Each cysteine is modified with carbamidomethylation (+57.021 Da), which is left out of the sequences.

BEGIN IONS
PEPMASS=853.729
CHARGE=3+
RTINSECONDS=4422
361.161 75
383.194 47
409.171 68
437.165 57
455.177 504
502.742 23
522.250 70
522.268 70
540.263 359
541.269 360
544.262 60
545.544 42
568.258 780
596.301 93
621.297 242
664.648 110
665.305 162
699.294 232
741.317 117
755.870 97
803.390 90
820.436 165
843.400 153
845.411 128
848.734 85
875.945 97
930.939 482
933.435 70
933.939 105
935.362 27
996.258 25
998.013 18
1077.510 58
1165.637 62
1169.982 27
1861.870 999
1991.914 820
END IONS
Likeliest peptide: (pyro)-QLDDIMPANVNTEMSNHYNITR
Certainty: 0.60
Peaks accounted for:
437.165	b4-H2O
455.177	b4
502.742	y8^2
540.263	a5
568.258	b5
699.294	b6
930.939	y16^2
1991.914	y17

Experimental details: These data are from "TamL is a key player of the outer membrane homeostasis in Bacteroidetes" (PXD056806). This sample is of Flavobacterium johnsoniae origin. Sample conditions: medium: CYE medium. Proteolytic enzyme: trypsin. The instrument was timsTOF Pro.